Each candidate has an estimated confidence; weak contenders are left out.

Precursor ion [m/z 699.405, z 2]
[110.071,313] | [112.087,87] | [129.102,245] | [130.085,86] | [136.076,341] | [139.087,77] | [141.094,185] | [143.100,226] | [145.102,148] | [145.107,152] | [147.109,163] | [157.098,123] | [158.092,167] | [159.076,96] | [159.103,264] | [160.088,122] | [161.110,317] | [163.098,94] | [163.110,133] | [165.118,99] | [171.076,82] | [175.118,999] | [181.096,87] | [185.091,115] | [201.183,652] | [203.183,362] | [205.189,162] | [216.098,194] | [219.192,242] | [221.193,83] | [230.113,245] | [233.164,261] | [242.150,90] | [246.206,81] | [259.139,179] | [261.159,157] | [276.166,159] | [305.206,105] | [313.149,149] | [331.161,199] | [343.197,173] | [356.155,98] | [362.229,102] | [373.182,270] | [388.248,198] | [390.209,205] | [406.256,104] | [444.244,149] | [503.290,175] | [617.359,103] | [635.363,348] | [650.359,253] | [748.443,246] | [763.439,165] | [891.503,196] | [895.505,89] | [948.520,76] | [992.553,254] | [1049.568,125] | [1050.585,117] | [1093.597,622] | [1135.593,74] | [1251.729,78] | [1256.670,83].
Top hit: [iTRAQ8plex]-TTQIFINTR (99%)
Chemical formula: C55[13C]7H104N17[15N]O18; Explained intensity: 34%; Bonds covered: 8 of 8; Protein: peptidylprolyl isomerase (PTTT1_LOCUS21879, A0A8J9T5A8); Protein positions: 65-73; Taxon: Phaeodactylum tricornutum; Observed mass: 1396.795 Da; Order taken from the database: none
Peak labels:
[110.071,313] "unassigned" | [112.087,87] "R-17 immonium" | [129.102,245] "unassigned" | [130.085,86] "unassigned" | [136.076,341] "unassigned" | [139.087,77] "unassigned" | [141.094,185] "unassigned" | [143.100,226] "unassigned" | [145.102,148] "unassigned" | [145.107,152] "unassigned" | [147.109,163] "unassigned" | [157.098,123] "unassigned" | [158.092,167] "y1-17" | [159.076,96] "unassigned" | [159.103,264] "unassigned" | [160.088,122] "unassigned" | [161.110,317] "unassigned" | [163.098,94] "unassigned" | [163.110,133] "unassigned" | [165.118,99] "unassigned" | [171.076,82] "unassigned" | [175.118,999] "y1" | [181.096,87] "unassigned" | [185.091,115] "unassigned" | [201.183,652] "unassigned" | [203.183,362] "unassigned" | [205.189,162] "unassigned" | [216.098,194] "unassigned" | [219.192,242] "unassigned" | [221.193,83] "unassigned" | [230.113,245] "unassigned" | [233.164,261] "unassigned" | [242.150,90] "unassigned" | [246.206,81] "unassigned" | [259.139,179] "y2-17" | [261.159,157] "unassigned" | [276.166,159] "y2" | [305.206,105] "unassigned" | [313.149,149] "unassigned" | [331.161,199] "unassigned" | [343.197,173] "int(TQI)" | [356.155,98] "unassigned" | [362.229,102] "unassigned" | [373.182,270] "y3-17" | [388.248,198] "unassigned" | [390.209,205] "y3" | [406.256,104] "b1" | [444.244,149] "unassigned" | [503.290,175] "y4" | [617.359,103] "b3-18" | [635.363,348] "b3" | [650.359,253] "y5" | [748.443,246] "b4" | [763.439,165] "y6" | [891.503,196] "y7" | [895.505,89] "b5" | [948.520,76] "unassigned" | [992.553,254] "y8" | [1049.568,125] "unassigned" | [1050.585,117] "unassigned" | [1093.597,622] "unassigned" | [1135.593,74] "unassigned" | [1251.729,78] "unassigned" | [1256.670,83] "unassigned".

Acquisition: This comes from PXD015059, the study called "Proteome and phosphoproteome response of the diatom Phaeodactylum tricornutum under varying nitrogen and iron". The sample was sourced from Phaeodactylum tricornutum. The peptides result from digestion with trypsin. Instrument used: LTQ Orbitrap Velos.